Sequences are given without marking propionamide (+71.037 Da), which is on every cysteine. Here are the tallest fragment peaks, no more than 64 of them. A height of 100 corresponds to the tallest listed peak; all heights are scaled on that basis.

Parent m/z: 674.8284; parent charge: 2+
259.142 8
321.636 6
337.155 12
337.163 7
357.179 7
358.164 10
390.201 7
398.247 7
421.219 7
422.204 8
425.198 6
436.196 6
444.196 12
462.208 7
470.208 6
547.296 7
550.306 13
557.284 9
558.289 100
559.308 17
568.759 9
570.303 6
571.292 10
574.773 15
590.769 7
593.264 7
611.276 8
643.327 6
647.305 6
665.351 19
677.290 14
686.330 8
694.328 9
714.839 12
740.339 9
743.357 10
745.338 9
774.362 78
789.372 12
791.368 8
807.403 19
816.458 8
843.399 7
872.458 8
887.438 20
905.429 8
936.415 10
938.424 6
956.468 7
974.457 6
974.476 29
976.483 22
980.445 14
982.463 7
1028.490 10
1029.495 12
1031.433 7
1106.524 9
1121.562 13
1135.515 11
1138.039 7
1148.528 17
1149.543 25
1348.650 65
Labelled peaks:
y3 390.201
y5 558.289
y6^2+ 337.163
y7 774.362
y8 887.438
y9 974.476
y10 1148.528
y10^2+ 574.773
b4 462.208
b7 791.368
y9-18 956.468
b4-18 444.196
b5-18 557.284
prec 1348.650
Sequences that fit:
1) SLCSITDPANEK - secure
Mods: only the fixed ones | Elemental formula: C55H93N15O22S | Precursor mass error: +6.1 ppm | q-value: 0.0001 | Order taken from the database: S1-L2, P8-A9, N10-K12

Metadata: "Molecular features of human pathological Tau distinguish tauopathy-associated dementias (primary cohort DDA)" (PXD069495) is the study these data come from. Sample from Homo sapiens. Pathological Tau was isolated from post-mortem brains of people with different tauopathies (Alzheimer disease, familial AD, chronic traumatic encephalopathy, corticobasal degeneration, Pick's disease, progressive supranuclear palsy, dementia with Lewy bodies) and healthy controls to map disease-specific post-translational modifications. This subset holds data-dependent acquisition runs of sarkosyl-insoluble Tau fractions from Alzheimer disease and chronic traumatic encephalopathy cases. Sample conditions: material: cerebral cortex; clinical group: chronic traumatic encephalopathy; extract: sarkosyl-insoluble fraction. Enzyme used for proteolysis: trypsin. Instrument: timsTOF Pro.